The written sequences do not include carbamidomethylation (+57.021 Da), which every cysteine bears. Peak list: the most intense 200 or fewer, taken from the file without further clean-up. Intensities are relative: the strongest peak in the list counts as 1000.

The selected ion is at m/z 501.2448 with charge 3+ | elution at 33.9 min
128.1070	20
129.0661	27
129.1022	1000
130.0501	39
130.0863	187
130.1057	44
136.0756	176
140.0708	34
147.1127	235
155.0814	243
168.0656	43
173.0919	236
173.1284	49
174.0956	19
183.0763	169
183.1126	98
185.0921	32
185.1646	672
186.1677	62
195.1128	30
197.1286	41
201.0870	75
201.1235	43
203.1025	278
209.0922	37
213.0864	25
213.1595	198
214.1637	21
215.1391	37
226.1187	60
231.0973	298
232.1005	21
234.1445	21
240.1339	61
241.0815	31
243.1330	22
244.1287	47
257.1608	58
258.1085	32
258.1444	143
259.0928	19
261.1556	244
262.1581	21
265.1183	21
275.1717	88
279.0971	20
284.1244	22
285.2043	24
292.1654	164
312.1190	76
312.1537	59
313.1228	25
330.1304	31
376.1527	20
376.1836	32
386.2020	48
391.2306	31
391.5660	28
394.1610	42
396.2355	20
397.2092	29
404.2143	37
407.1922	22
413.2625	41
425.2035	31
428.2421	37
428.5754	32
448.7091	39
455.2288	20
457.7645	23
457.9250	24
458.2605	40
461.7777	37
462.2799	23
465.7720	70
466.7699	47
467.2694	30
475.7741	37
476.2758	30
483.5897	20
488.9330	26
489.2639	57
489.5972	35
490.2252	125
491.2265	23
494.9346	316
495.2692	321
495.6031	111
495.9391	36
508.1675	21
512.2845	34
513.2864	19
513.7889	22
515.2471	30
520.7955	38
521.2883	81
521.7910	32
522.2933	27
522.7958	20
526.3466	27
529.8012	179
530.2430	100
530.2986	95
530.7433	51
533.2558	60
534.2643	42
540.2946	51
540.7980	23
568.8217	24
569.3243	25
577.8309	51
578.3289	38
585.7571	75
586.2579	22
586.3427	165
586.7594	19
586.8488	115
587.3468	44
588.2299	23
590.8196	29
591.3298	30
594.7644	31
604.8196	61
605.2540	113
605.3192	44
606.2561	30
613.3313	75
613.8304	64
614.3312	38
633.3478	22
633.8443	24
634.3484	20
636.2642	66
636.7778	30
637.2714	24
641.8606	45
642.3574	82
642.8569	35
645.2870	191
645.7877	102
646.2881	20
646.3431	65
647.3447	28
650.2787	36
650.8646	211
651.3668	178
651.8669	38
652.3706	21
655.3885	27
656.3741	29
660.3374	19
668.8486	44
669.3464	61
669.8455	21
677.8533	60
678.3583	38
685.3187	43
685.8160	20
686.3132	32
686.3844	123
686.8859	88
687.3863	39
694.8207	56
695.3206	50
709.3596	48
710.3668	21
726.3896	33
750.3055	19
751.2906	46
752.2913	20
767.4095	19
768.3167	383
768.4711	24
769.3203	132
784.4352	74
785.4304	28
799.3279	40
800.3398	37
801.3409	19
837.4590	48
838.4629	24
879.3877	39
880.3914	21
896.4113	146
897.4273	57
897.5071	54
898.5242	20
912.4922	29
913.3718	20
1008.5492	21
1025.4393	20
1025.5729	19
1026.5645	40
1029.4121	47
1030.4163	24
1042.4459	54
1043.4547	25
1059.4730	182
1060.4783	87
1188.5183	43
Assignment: IVTEYKYDNDNK, near certain
Chemical formula: C66H100N16O24
Bonds covered: 11 of 11
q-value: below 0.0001
Source protein: Eukaryotic translation initiation factor 3 subunit G (LOC113494963, A0A7E5VLY5)
Residues: 35-46
Species: Trichoplusia ni
Observed mass: 1500.713 Da
Peak annotations: 129.1022 y1-H2O, 130.0863 y1-NH3, 130.1057 y1-H2O M+1, 136.0756 imm Y, 147.1127 y1, 185.1646 a2, 186.1677 a2 M+1, 213.1595 b2, 214.1637 b2 M+1, 244.1287 y2-NH3, 261.1556 y2, 262.1581 y2 M+1, 376.1527 y6-NH3++, 376.1836 y3, 394.1610 int. TEY, 407.1922 int. KYD, 448.7091 y7++, 455.2288 int. YKY, 490.2252 y4, 491.2265 y4 M+1, 508.1675 int. YDND, 530.2430 y8++, 530.7433 y8++ M+1, 585.7571 y9-H2O++, 586.2579 y9-H2O++ M+1, 586.7594 y9-H2O++ M+2, 588.2299 y5-NH3, 594.7644 y9++, 605.2540 y5, 606.2561 y5 M+1, 636.7778 y10-NH3++, 645.2870 y10++, 645.7877 y10++ M+1, 646.2881 y10++ M+2, 686.3132 y11-NH3++, 694.8207 y11++, 695.3206 y11++ M+1, 750.3055 y6-H2O, 751.2906 y6-NH3, 752.2913 y6-NH3 M+1, 768.3167 y6, 769.3203 y6 M+1, 879.3877 y7-NH3, 880.3914 y7-NH3 M+1, 896.4113 y7, 1042.4459 y8-NH3, 1043.4547 y8-NH3 M+1, 1059.4730 y8, 1060.4783 y8 M+1, 1188.5183 y9

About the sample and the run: The sample was obtained from Trichoplusia ni. Sample conditions: strain: High Five cells; material: purified recombinant human UBR4/KCMF1/CALM1 complex with copurified insect proteins; extract: HisTrap affinity and size-exclusion purification. Peptides were produced with trypsin as the protease. The fragmentation method was HCD, and the measurements were made on Orbitrap Exploris 480.